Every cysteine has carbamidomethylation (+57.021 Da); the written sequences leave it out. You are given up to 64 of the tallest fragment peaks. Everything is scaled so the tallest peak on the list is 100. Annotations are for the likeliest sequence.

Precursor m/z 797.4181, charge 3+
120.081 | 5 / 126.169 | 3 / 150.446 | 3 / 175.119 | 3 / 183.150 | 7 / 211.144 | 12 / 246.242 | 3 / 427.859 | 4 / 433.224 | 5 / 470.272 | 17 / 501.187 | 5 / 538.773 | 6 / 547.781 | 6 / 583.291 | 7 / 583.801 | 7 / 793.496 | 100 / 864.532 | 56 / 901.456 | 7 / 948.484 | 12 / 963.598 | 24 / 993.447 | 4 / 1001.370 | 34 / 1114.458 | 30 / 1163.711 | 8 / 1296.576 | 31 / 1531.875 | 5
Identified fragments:
mz,ion
175.119,y1
183.150,internal-PL-CO
211.144,internal-PL
470.272,y4
793.496,y7
864.532,y8
963.598,y9
1001.370,b8
1114.458,b9
1163.711,y11
Hits:
1. YPSYM(+15.99)NNDLISLVAPLIPTPR (0.90)
Modifications: oxidation on M5 | Elemental formula: C109H172N26O32S | Share of listed intensity explained: 72% | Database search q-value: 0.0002 | Precursor neutral mass: 2389.232 Da

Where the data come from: Organisms in this study: Spodoptera frugiperda and Trichoplusia ni. Conditions of this sample: strain: High Five; material: cells; extract: tryptic peptides, high pH reversed-phase prefractionated; method: MaxQuant Andromeda peak list, HCD FTMS. The digest was prepared with trypsin. Peaks come from MaxQuant's processed lists, in which most multiply charged fragments are given as 1+.